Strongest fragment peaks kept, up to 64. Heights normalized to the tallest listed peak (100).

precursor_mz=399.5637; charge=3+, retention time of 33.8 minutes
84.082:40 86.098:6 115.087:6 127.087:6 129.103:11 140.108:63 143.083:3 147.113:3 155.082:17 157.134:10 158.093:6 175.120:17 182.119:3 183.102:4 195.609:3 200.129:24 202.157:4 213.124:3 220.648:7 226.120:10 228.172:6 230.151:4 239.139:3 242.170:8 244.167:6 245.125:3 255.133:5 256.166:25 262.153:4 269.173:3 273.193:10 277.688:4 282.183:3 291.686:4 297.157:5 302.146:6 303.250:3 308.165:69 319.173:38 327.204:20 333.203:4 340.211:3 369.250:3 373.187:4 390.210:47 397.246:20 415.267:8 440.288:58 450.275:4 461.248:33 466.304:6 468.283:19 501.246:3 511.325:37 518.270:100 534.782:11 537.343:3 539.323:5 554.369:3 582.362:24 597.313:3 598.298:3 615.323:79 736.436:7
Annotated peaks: 175.120 y1 +R, 262.153 y2 +S, 319.173 y3 +G, 390.210 y4 +A, 195.609 y4 2+, 461.248 y5 +A, 518.270 y6 +G, 615.323 y7 +P, 308.165 y7 2+, 256.166 b2 +AK[Propionyl], 440.288 b3 +K[Propionyl], 220.648 b3 2+, 511.325 b4 +A, 582.362 b5 +A, 291.686 b5 2+, 340.211 b6 2+ +P, 736.436 b7 +G, 158.093 y1-NH3, 245.125 y2-NH3, 302.146 y3-NH3, 373.187 y4-NH3, 501.246 y6-NH3, 597.313 y7-H2O, 598.298 y7-NH3, 239.139 b2-NH3, 228.172 a2, 554.369 a5, 115.087 int. AA-CO, 127.087 int. PG-CO, 143.083 int. AA, 155.082 int. PG, 226.120 int. APG, 297.157 int. AAPG, 327.204 int. K[Propionyl]AA, 369.250 int. K[Propionyl]K[Propionyl]
Likeliest peptide: AK[Propionyl]K[Propionyl]AAPGAAGSR (strong, 85%); alternatively other (very weak, 15%)
Mods: propionylation on K2 and propionylation on K3 | Elemental formula: C51H89N17O16 | Theoretical neutral mass: 1195.6673 Da | Precursor error: +1.6 ppm | Share of listed intensity explained: 69% | Protein match: Histone H1.10 (H1-10, Q92522) | Protein positions: 144-155 | Species: Homo sapiens | Stretches of unproven order: A1-K2

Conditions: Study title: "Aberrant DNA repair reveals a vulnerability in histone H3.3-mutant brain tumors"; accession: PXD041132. The sample was obtained from Homo sapiens. Experimental condition: strain: U2OS; material: cells (histone gel bands from total extract). Enzyme used for proteolysis: trypsin. Recorded with HCD fragmentation (instrument: Q Exactive HF).